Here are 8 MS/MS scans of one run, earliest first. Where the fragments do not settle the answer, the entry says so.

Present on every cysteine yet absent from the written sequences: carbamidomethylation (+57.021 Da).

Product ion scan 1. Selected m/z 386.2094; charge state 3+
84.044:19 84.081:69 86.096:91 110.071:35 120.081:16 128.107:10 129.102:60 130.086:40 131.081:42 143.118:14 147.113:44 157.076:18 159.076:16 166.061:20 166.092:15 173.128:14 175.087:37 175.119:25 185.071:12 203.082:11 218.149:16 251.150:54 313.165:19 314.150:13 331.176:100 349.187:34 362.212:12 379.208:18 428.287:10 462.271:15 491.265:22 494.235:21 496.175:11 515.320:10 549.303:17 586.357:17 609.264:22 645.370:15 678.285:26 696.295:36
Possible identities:
1) SAQFHASPIAK, 99%
Explained intensity: 47% | Cleavages seen: 7 of 10
Annotation:
ion	m/z
Q-NH3 immonium	84.044
K-NH3 immonium	84.081
L/I immonium	86.096
H immonium	110.071
F immonium	120.081
y1-H2O	129.102
y1-NH3	130.086
a2	131.081
y1	147.113
b2	159.076
y2	218.149
y7 2+	362.212
y4	428.287
y9-NH3 2+	491.265
y5	515.320
y6	586.357

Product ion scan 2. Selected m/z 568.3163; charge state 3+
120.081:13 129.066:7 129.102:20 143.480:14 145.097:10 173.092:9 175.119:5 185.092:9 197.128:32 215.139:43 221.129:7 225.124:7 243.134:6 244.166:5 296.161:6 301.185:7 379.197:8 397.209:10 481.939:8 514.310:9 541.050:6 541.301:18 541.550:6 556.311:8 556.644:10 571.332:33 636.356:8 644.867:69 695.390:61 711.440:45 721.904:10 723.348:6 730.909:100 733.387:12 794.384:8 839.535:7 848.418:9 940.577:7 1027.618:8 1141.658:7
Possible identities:
1) EIATFNSTKPTVLGPK, 99%
Explained intensity: 74% | Cleavages seen: 10 of 15
Annotation:
ion	m/z
F immonium	120.081
y1-H2O	129.102
AT-CO internal	145.097
AT internal	173.092
a2	215.139
b2-H2O	225.124
b2	243.134
y2	244.166
b3-H2O	296.161
y3	301.185
b4-H2O	397.209
y10 2+	514.310
y11 2+	571.332
y12-NH3 2+	636.356
y12 2+	644.867
y13 2+	695.390
y7	711.440
y14-H2O 2+	721.904
y14 2+	730.909
y8	839.535
y9	940.577
y10	1027.618
y11	1141.658

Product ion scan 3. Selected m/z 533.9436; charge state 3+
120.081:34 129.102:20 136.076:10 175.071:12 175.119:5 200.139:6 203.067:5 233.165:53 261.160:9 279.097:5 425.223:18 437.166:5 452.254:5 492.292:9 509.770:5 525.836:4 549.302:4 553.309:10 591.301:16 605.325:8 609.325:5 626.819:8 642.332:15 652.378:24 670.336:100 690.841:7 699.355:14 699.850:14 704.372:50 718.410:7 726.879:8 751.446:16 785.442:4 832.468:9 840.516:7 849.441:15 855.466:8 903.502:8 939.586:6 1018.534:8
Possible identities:
1) FISAYDAKPDFVAR, 99%
Explained intensity: 61% | Cleavages seen: 10 of 13
Annotation:
ion	m/z
F immonium	120.081
Y immonium	136.076
y1	175.119
AK internal	200.139
a2	233.165
b2	261.160
YD internal	279.097
SAYD internal	437.166
y8 2+	452.254
y4	492.292
y9 2+	509.770
y10 2+	591.301
y11 2+	626.819
y12 2+	670.336
y6	704.372
y13 2+	726.879
y7	832.468
y8	903.502
y9	1018.534

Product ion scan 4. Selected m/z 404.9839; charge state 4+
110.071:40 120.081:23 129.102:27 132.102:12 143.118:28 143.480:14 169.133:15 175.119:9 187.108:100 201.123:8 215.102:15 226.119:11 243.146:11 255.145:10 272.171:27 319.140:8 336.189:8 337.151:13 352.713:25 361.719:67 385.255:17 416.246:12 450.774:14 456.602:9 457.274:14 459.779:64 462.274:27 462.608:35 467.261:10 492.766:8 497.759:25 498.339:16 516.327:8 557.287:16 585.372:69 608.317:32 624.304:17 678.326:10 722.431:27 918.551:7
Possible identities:
1) DVENKIPVHSIIPR, 99%
Explained intensity: 62% | Cleavages seen: 8 of 13
Annotation:
ion	m/z
H immonium	110.071
y1	175.119
a2	187.108
SI internal	201.123
b2	215.102
NK internal	243.146
y2-NH3	255.145
y2	272.171
y6-H2O 2+	352.713
y6 2+	361.719
y3	385.255
y8-H2O 2+	450.774
y8 2+	459.779
y4	498.339
y5	585.372
b11-NH3 2+	608.317
y6	722.431
y8	918.551

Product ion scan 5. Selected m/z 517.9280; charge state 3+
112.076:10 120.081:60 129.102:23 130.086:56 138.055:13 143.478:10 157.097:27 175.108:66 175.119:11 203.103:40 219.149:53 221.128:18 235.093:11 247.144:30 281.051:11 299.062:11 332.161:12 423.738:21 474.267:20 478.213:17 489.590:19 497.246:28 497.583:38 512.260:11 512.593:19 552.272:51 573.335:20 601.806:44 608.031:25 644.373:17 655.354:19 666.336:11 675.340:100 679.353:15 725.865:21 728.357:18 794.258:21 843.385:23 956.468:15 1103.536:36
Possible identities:
1) TTFVSSLSSTSAHAR, 75%
2) something else, 25%
Annotation:
ion	m/z
F immonium	120.081
a2	175.108
y1	175.119
b2	203.103
FV-CO internal	219.149
FV internal	247.144
b3-H2O	332.161
y11 2+	552.272
y12 2+	601.806
y13-H2O 2+	666.336
y13 2+	675.340
y14 2+	725.865
y11	1103.536

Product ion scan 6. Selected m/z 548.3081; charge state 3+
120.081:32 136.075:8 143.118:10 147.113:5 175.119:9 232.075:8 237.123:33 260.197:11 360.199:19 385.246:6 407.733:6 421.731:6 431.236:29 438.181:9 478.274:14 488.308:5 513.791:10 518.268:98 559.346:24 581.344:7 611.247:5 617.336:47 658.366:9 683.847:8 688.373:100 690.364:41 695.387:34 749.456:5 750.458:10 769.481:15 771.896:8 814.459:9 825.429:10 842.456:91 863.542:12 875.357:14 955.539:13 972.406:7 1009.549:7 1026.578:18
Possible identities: no reliable match

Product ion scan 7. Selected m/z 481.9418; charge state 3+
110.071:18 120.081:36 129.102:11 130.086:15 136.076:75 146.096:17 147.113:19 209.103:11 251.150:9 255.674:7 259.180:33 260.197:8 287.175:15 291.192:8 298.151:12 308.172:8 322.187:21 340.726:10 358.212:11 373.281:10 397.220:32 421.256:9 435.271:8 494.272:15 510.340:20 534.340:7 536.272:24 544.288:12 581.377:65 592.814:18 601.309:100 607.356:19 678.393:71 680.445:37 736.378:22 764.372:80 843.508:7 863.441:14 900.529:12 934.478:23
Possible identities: unknown

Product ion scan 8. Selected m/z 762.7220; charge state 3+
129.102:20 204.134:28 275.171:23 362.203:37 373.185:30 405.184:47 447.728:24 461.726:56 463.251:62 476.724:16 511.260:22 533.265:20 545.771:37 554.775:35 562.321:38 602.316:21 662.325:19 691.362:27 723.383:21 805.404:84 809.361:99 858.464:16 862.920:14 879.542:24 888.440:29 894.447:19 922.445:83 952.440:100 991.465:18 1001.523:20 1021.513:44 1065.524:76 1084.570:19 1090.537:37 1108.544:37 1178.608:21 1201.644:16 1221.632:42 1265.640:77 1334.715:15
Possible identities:
1) M[+15.9949]SFSHFKNILLTFAQM[+15.9949]NPK, 35%
2) something else, 65%
Annotation:
ion	m/z
y1-H2O	129.102
LTF internal	362.203
y8 2+	476.724
y9 2+	533.265
y8-CH4SO	888.440
y8	952.440
y9-CH4SO	1001.523
y9	1065.524
y10	1178.608

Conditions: For digestion, trypsin was used. Note that the instrument was Orbitrap Ascend.